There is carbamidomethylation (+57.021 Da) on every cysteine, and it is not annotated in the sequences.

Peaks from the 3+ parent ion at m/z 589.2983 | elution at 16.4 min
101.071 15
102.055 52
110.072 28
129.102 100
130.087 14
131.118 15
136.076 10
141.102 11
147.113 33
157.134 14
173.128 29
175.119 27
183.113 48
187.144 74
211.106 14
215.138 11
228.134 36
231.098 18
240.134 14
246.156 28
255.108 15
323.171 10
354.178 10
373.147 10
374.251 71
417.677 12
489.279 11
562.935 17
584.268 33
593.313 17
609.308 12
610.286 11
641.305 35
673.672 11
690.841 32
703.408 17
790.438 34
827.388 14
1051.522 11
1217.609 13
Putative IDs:
#1 INGTVTENM(+15.99)SLTDARK - firm, 99%
Modified residues: oxidation on M9
Chemical formula: C71H124N22O28S
Theoretical neutral mass: 1764.8676 Da
Intensity explained: 49%
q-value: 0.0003
From protein: Tight junction protein 2 (TJP2, Q9UDY2)
Protein positions: 353-368
Precursor neutral mass: 1764.873 Da
Stretches of unproven order: I1-N2, G3-T4, T6-E7, N8-M9, L11-T12, A14-R15
Fragment matches:
102.055 E immonium
129.102 y1-18
130.087 y1-17
147.113 y1
211.106 b2-17
228.134 b2
374.251 y3
489.279 y4
609.308 y11-64(2+)
641.305 y11(2+)
690.841 y12(2+)
703.408 y6
790.438 y7
1051.522 y9
1217.609 y11-64

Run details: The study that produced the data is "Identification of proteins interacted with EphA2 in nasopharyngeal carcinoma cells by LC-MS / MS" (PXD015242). The sample comes from Homo sapiens. The sample was digested using trypsin. Fragmentation: HCD; instrument: Q Exactive.